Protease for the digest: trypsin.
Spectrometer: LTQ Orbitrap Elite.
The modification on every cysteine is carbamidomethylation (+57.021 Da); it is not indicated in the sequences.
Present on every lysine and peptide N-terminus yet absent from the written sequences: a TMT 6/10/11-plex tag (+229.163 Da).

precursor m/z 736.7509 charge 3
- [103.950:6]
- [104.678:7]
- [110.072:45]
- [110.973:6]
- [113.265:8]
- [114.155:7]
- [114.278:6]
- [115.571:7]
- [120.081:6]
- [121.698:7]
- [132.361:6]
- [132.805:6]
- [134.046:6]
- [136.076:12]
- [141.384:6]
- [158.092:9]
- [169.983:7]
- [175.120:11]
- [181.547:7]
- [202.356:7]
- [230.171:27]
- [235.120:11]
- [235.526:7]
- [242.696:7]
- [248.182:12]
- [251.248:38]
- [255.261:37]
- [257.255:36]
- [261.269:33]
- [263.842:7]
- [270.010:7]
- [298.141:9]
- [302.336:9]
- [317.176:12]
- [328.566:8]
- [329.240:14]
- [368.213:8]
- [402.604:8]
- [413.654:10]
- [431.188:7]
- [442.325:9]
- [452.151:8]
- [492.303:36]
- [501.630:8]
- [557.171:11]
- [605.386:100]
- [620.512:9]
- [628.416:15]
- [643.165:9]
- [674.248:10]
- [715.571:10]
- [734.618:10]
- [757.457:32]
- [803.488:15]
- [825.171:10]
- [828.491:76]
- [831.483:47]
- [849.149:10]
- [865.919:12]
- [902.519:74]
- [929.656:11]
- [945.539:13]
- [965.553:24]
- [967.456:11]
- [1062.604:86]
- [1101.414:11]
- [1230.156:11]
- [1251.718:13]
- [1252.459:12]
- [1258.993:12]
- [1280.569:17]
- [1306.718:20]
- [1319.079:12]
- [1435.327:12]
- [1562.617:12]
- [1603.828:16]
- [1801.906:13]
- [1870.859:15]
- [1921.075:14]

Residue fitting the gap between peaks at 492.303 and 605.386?
The interval measures 113.083 and matches leucine or isoleucine (L/I), residue mass 113.084.

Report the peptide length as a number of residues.
The peptide is 18 residues long.

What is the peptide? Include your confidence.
{"VYLPEAPFPHAELVAIGR": "near certain, 99%"}

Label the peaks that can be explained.
605.386,b3
1062.604,y10
828.491,y8
902.519,b6
831.483,b5
110.072,immonium H
492.303,b2
757.457,y7
230.171,whole tag
965.553,y9
1306.718,y12
628.416,y6
803.488,a5
329.240,b1
136.076,immonium Y
175.120,y1
235.120,PH internal
298.141,PEA internal
158.092,y1-NH3
120.081,immonium F

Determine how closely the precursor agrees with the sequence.
Calculated m/z 736.7508 implies an error of +0.1 ppm.

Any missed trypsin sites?
None were missed.